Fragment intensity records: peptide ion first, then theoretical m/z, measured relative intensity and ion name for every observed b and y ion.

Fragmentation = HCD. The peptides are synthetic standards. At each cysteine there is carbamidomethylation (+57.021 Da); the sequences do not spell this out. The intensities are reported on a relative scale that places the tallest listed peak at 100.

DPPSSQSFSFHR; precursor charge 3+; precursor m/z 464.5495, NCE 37
156.59 1 y2++
175.12 100 y1+
213.09 10 b2+
312.18 16 y2+
459.25 11 y3+
546.28 26 y4+
590.28 2 y10++
693.35 10 y5+
780.38 18 y6+
908.44 6 y7+
995.47 8 y8+
1082.50 12 y9+

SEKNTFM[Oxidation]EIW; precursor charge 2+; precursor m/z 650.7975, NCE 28
205.10 100 y1+
217.08 19 b2+
318.18 22 y2+
345.18 3 b3+
354.17 3 b6++
427.69 24 b7++
447.22 3 y3+
459.22 7 b4+
492.21 57 b8++
548.75 5 b9++
560.27 10 b5+
594.26 3 y4+
707.34 21 b6+
741.33 1 y5+
854.37 20 b7+
956.42 1 y7+
983.41 88 b8+
1084.51 7 y8+
1096.50 52 b9+

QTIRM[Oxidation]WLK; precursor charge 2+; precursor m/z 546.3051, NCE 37
147.11 100 y1+
230.11 8 b2+
260.20 29 y2+
323.67 2 b5++
416.71 2 b6++
431.75 2 y6++
446.28 5 y3+
473.25 4 b7++
482.28 26 y7++
499.30 11 b4+
593.31 3 y4+
646.33 14 b5+
749.41 9 y5+
832.41 18 b6+
862.50 4 y6+
945.50 8 b7+
963.54 6 y7+

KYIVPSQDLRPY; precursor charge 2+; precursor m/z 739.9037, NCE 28
279.13 4 y2+
292.17 8 b2+
405.25 11 b3+
435.24 1 y3+
488.25 4 y8++
504.32 38 b4+
537.78 2 y9++
548.32 19 y4+
600.84 3 b10++
663.35 1 y5+
878.44 4 y7+
931.49 6 b8+
975.49 100 y8+
1074.56 19 y9+
1187.64 15 y10+
1350.71 5 y11+

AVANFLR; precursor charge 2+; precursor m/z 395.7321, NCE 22
171.11 25 b2+
175.12 2 y1+
242.15 3 b3+
288.20 2 y2+
310.68 2 y5++
360.21 3 y6++
435.27 5 y3+
549.31 14 y4+
620.35 100 y5+
719.42 2 y6+

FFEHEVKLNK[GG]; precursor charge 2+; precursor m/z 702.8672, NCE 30
261.16 80 y1+
295.14 44 b2+
375.20 64 y2+
424.19 12 b3+
488.28 29 y3+
491.28 100 y7++
555.80 47 y8++
561.25 22 b4+
616.38 43 y4+
629.33 44 y9++
690.29 57 b5+
715.45 48 y5+
789.36 62 b6+
844.49 58 y6+
917.45 16 b7+
981.55 65 y7+
1030.54 37 b8+
1110.59 27 y8+
1144.58 29 b9+

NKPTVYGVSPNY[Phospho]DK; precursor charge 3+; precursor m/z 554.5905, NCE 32
147.11 18 y1+
243.15 9 b2+
262.14 3 y2+
358.64 55 y5++
380.70 6 b7++
402.15 23 y6++
441.25 5 b4+
473.75 3 b9++
505.17 14 y3+
540.31 26 b5+
619.21 25 y4+
703.38 6 b6+
716.27 100 y5+
760.40 46 b7+
803.30 62 y6+
859.47 12 b8+
902.37 6 y7+
946.50 3 b9+
959.39 13 y8+
1122.45 3 y9+

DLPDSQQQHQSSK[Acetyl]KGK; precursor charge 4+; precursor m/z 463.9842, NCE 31
147.11 9 y1+
204.13 20 y2+
229.12 21 b2+
326.17 36 b3+
332.23 11 y3+
471.26 17 y8++
471.58 3 y12+++
509.92 3 y13+++
535.29 9 y9++
542.27 100 y14+++
589.37 4 y5+
599.32 10 y10++
676.40 25 y6+
706.87 46 y12++
764.38 69 y13++
804.46 8 y7+
941.52 11 y8+
1069.57 2 y9+

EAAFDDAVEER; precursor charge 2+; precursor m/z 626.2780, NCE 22
175.12 8 y1+
201.09 31 b2+
272.12 24 b3+
304.16 14 y2+
419.19 8 b4+
433.20 45 y3+
490.72 32 y8++
526.24 28 y9++
532.27 27 y4+
534.22 5 b5+
561.76 7 y10++
603.31 22 y5+
718.34 41 y6+
720.28 5 b7+
819.35 4 b8+
833.36 100 y7+
980.43 58 y8+
1051.47 40 y9+

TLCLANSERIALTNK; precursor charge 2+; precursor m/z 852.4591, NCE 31
147.11 24 y1+
215.14 35 b2+
261.16 54 y2+
362.20 63 y3+
375.17 66 b3+
475.29 28 y4+
488.25 12 b4+
523.26 11 b9++
546.32 22 y5+
559.29 10 b5+
579.80 6 b10++
608.84 6 y11++
615.32 12 b11++
665.38 10 y12++
722.38 4 b13++
745.39 100 y13++
801.94 14 y14++
815.51 14 y7+
944.55 10 y8+
1031.58 22 y9+
1045.51 13 b9+
1145.63 48 y10+
1158.59 16 b10+
1216.66 76 y11+
1229.63 45 b11+
1329.75 42 y12+
1342.71 58 b12+
1443.76 35 b13+
1489.78 36 y13+
1557.81 17 b14+

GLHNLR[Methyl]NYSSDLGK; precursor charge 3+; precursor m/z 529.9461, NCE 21
147.11 3 y1+
171.11 9 b2+
204.13 3 y2+
308.17 16 b3+
317.22 50 y3+
353.21 10 b6++
410.23 3 b7++
491.76 12 b8++
527.27 12 y9++
535.28 3 b9++
583.81 9 y10++
606.31 9 y6+
636.31 100 b11++
640.83 64 y11++
692.85 9 b12++
709.36 57 y12++
721.36 24 b13++
883.42 3 y8+

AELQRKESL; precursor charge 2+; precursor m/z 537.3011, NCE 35
132.10 19 y1+
201.09 92 b2+
219.13 37 y2+
314.17 8 b3+
348.18 2 y3+
363.72 3 b6++
380.72 28 y6++
428.24 68 b7++
437.26 92 y7++
442.23 3 b4+
471.75 36 b8++
476.27 9 y4+
501.78 34 y8++
598.33 14 b5+
632.37 30 y5+
726.43 34 b6+
760.43 74 y6+
855.47 29 b7+
873.52 100 y7+
942.50 4 b8+
1002.56 9 y8+

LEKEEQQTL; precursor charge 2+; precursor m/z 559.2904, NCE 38
132.10 69 y1+
233.15 100 y2+
243.13 58 b2+
315.16 3 b5++
371.23 10 b3+
379.19 19 b6++
443.22 5 b7++
493.74 2 b8++
500.27 44 b4+
629.31 31 b5+
757.37 34 b6+
875.45 18 y7+
885.43 8 b7+
986.48 5 b8+
1004.49 6 y8+